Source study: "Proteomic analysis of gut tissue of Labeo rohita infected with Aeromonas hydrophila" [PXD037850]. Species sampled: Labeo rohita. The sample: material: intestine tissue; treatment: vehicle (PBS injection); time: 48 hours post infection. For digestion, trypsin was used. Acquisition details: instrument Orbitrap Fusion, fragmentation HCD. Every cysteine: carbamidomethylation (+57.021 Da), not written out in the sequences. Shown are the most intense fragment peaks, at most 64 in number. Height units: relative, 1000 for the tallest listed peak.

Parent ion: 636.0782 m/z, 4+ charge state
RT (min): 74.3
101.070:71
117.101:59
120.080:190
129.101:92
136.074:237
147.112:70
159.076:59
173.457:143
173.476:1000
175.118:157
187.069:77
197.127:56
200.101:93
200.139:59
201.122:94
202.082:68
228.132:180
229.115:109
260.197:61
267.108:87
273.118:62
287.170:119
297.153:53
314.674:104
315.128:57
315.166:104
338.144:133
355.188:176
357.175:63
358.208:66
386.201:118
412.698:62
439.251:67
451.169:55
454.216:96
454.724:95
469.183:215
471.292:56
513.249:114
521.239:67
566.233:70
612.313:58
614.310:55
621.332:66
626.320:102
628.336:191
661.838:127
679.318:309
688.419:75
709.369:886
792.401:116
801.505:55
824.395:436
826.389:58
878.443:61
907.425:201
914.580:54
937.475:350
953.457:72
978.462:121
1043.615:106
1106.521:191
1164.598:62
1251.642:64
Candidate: EHAMPLLDAQLASGGIIDPVNSHR
ID confidence: 99%
Modified residues: none; Monoisotopic mass: 2540.2806 Da; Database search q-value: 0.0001; Order taken from the database: E1-H2, G14-I16, N21-H23
Fragment matches: 709.369: y6, 824.395: y7, 937.475: y8, 679.318: b6, 469.183: b4, 907.425: b8, 1106.521: b10, 228.132: internal GGI, 355.188: y6++, 175.118: y1, 338.144: b3, 661.838: y13++, 978.462: b9, 792.401: b7, 513.249: y4, 229.115: internal LD, 315.166: internal SGGI, 626.320: y12++, 454.216: b8++, 201.122: internal LD-CO, 200.101: internal AQ, 267.108: b2, 187.069: internal DA, 101.070: Imm-Q, 566.233: b5, 202.082: internal NS, 439.251: internal PLLD, 1251.642: y12, 273.118: internal ASGG, 1164.598: y11, 412.698: y7++, 159.076: internal AS, 612.313: y5, 315.128: internal DAQ, 197.127: internal PV, 451.169: b4-H2O